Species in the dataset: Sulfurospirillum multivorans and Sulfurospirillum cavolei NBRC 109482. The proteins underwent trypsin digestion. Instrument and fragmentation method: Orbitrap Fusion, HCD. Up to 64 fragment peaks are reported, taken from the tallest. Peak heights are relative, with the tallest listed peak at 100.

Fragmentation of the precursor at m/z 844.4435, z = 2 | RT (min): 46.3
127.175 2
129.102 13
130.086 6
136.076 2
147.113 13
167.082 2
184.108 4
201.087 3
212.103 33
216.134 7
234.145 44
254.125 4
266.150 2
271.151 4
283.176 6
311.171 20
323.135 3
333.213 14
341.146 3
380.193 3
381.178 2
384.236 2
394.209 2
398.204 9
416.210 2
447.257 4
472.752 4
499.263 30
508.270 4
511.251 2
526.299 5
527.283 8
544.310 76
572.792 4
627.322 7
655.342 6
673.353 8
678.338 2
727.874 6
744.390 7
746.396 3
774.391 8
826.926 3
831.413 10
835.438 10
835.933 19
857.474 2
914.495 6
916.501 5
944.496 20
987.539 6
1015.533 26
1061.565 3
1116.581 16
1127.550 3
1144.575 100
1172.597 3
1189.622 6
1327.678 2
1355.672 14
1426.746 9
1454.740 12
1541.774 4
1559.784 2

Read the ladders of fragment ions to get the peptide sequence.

In neutral form, the 2+ precursor at m/z 844.4435 has a mass of 1686.872 Da.

y ions in order from the C-terminus, measured from water plus a proton (19.018):
y1 147.113: +128.095 = K
y2 234.145: +87.032 = S
y3 333.213: +99.068 = V
y4 447.257: +114.044 = N
y5 544.310: +97.053 = P
y6 673.353: +129.043 = E
y7 744.390: +71.037 = A
y8 857.474: +113.084 = L/I
y9 914.495: +57.021 = G
y10 1061.565: +147.070 = F
y11 1189.622: +128.057 = Q
Gap between the last y ion and the whole peptide (MH+): 498.26 = a gap, not read here

In the b series, reading runs from the N-terminus and begins at a proton (1.007):
b2 271.151: +270.144 = a gap that may be N + R (this step gives no order)
b3 384.236: +113.085 = L/I
b4 499.263: +115.027 = D
b5 627.322: +128.059 = Q
b6 774.391: +147.069 = F
b7 831.413: +57.022 = G
b8 944.496: +113.083 = L/I
b9 1015.533: +71.037 = A
b10 1144.575: +129.042 = E
b12 1355.672: +211.097 = a gap that may be N + P (this step gives no order)
b13 1454.740: +99.068 = V
b14 1541.774: +87.034 = S
Remaining mass between the last b ion and MH+ - H2O: 128.10 = K

Partial sequence: [270.144]LDQFGLAEPNVSK. Each L may be isoleucine.

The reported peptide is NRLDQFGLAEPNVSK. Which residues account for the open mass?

NR weighs 270.144, for the gap of 270.144.
Calculated mass 1686.869 Da; observed 1686.872 Da.

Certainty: 99%
Fragment assignments: 129.102 = y1-18, 130.086 = y1-17, 147.113 = y1, 184.108 = int(PN-28), 201.087 = int(AE), 212.103 = int(PN), 216.134 = y2-18, 234.145 = y2, 254.125 = b2-17, 271.151 = b2, 311.171 = int(PNV), 323.135 = int(EPN-18), 333.213 = y3, 341.146 = int(EPN), 384.236 = b3, 398.204 = int(PNVS), 416.210 = b7^2+, 447.257 = y4, 472.752 = b8^2+, 499.263 = b4, 508.270 = b9^2+, 526.299 = y5-18, 527.283 = y5-17, 544.310 = y5, 572.792 = b10^2+, 627.322 = b5, 655.342 = y6-18, 673.353 = y6, 678.338 = b12^2+, 727.874 = b13^2+, 744.390 = y7, 746.396 = a6, 774.391 = b6, 831.413 = b7, 835.438 = prec-18^2+, 835.933 = prec-17^2+, 857.474 = y8, 914.495 = y9, 916.501 = a8, 944.496 = b8, 987.539 = a9, 1015.533 = b9, 1061.565 = y10, 1116.581 = a10, 1127.550 = b10-17, 1144.575 = b10, 1172.597 = y11-17, 1189.622 = y11, 1327.678 = a12, 1355.672 = b12, 1426.746 = a13, 1454.740 = b13, 1541.774 = b14